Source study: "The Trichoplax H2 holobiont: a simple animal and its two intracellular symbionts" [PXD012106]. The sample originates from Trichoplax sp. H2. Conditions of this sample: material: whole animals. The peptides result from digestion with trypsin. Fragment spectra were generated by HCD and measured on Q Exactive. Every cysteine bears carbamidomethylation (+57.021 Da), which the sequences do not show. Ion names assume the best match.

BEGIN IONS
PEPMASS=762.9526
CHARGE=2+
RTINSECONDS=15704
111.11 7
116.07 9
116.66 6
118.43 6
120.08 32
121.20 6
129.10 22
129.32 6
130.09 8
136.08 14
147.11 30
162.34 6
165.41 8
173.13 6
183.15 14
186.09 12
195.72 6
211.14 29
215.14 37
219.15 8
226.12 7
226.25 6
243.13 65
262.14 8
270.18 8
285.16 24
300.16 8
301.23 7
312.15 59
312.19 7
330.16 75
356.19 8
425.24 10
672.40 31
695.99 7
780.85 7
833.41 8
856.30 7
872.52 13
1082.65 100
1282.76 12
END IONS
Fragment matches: y1 (147.11) | y6 (672.40) | y8 (872.52) | y10 (1082.65) | y12 (1282.76) | b2 (243.13) | b3 (330.16) | y1-H2O (129.10) | y1-NH3 (130.09) | b3-H2O (312.15) | b4-H2O (425.24) | a2 (215.14) | internal-LP-CO (183.15) | internal-LP (211.14) | internal-QLN (356.19)
Sequence: LESLPITVAQLNVK - 0.90
Molecular formula: C69H121N17O21; Precursor mass error: -1.1 ppm; Share of listed intensity explained: 68%; Cleavages seen: 6 of 13; Measured neutral mass: 1523.891 Da